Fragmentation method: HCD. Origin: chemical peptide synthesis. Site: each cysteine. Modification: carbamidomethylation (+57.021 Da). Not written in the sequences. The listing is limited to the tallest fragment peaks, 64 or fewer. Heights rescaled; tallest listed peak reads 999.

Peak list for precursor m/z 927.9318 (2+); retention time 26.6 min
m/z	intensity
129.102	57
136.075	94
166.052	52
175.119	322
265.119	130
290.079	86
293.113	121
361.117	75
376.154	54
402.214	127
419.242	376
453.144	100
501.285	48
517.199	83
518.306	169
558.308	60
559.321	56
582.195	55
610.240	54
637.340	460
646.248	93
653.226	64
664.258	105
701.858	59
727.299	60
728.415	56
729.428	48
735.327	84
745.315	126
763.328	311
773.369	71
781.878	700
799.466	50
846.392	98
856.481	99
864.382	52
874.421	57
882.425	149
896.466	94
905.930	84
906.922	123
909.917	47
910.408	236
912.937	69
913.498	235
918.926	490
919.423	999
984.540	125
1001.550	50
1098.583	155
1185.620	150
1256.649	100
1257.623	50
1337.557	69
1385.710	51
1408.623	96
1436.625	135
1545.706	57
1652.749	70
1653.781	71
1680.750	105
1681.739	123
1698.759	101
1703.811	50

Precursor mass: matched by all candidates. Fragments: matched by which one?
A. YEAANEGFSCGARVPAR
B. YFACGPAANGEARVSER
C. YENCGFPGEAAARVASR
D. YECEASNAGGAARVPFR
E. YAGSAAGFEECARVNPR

D; YECEASNAGGAARVPFR. Compare the matched b and y ions: 5 for A, 4 for B, 5 for C, 17 for D and 4 for E.

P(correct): 99%
Explained peaks:
136.075: imm Y
175.119: y1
265.119: a2
290.079: EC internal
293.113: b2
361.117: CEA internal
402.214: y3-NH3
419.242: y3
453.144: b3
501.285: y10++
518.306: y4
558.308: y11++
582.195: b4
637.340: y13++
653.226: b5
701.858: y14++
728.415: y6-NH3
773.369: y15-NH3++
781.878: y15++
799.466: y7-NH3
846.392: y16++
856.481: y8-NH3
913.498: y9-NH3
918.926: precursor-H2O++
919.423: precursor-NH3++
984.540: y10-NH3
1001.550: y10
1098.583: y11-NH3
1185.620: y12-NH3
1256.649: y13-NH3
1337.557: b13
1385.710: y14-NH3
1408.623: a14
1436.625: b14
1545.706: y15-NH3
1652.749: a16
1680.750: b16
1681.739: b16 13C